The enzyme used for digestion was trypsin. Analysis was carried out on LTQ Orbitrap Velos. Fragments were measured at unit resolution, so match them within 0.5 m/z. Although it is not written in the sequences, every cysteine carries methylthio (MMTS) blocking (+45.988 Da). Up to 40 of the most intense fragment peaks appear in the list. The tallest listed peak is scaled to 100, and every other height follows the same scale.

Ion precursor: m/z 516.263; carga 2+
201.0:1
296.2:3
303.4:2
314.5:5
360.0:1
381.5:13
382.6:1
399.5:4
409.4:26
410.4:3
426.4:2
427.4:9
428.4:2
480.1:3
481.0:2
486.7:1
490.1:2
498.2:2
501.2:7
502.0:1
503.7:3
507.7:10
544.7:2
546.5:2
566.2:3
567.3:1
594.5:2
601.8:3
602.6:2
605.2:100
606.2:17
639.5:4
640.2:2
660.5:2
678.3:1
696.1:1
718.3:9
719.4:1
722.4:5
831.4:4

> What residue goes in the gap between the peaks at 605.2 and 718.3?
The difference is 113.1, which corresponds to leucine or isoleucine (L/I), residue mass 113.1.

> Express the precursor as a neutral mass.
1030.511 Da, which is the difference m/z − 1.00728 multiplied by 2.

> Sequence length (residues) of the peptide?
9 residues long.

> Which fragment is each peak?
605.2: y5
718.3: y6 +L
831.4: y7 +L
427.4: b4
639.5: b6 +PD
296.2: b3-H2O
409.4: b4-H2O
410.4: b4-H2O M+1
428.4: b4 M+1
606.2: y5 M+1
719.4: y6 M+1

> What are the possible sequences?
EALLPDMSR
Probability: 0.99
Close rivals: none close

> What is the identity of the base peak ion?
The signal at m/z 605.2 corresponds to y5, namely the last 5 residues (PDMSR), charge 1+.

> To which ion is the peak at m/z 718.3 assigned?
You are looking at y6 at m/z 718.3, which corresponds to the last 6 residues (LPDMSR), charge 1+.

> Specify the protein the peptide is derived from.
GTP cyclohydrolase 1 (BEMITA_LOCUS1965, A0A9P0A281), residues 100 to 108; number of other genes with the same peptide: 1.

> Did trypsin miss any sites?
The peptide contains none.